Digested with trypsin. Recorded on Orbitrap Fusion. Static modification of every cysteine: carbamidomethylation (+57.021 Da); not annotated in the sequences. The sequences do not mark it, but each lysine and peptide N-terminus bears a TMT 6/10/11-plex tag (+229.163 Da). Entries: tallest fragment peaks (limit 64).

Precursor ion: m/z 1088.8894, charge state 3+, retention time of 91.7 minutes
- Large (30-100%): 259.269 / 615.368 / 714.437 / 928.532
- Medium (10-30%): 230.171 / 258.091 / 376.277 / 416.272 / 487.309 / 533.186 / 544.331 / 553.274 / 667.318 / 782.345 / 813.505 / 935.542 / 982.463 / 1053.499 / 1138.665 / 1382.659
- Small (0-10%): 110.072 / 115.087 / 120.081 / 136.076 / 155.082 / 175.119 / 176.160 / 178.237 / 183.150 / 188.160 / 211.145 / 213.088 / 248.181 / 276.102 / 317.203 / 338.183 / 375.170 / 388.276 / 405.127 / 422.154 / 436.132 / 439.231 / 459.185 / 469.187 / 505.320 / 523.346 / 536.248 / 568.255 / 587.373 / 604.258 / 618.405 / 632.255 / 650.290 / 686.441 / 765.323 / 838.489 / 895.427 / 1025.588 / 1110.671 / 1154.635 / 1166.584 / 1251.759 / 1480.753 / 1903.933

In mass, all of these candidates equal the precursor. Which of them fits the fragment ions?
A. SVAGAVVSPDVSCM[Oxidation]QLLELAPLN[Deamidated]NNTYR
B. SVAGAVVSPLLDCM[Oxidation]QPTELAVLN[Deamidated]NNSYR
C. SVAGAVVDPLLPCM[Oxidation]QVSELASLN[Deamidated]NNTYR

C, i.e. SVAGAVVDPLLPCM[Oxidation]QVSELASLN[Deamidated]NNTYR. Matched b and y ions: 14 for A, 10 for B and 22 for C.

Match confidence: 98%
Marked peaks:
- 136.076: imm Y
- 175.119: y1
- 183.150: PL-28 internal
- 211.145: PL internal
- 213.088: DP internal
- 230.171: tag ion
- 258.091: PC internal
- 276.102: M[Oxidation]Q internal
- 317.203: b1
- 338.183: y2
- 375.170: M[Oxidation]QV internal
- 388.276: a2
- 405.127: PCM[Oxidation] internal
- 416.272: b2
- 436.132: CM[Oxidation]Q internal
- 439.231: y3
- 487.309: b3
- 533.186: PCM[Oxidation]Q internal
- 536.248: y4-17
- 544.331: b4
- 553.274: y4
- 587.373: a5
- 615.368: b5
- 632.255: PCM[Oxidation]QV internal
- 650.290: y5-17
- 667.318: y5
- 686.441: a6
- 714.437: b6
- 765.323: y6-17
- 782.345: y6
- 813.505: b7
- 895.427: y7
- 928.532: b8
- 982.463: y8
- 1025.588: b9
- 1053.499: y9
- 1110.671: a10
- 1138.665: b10
- 1166.584: y10
- 1251.759: b11
- 1382.659: y12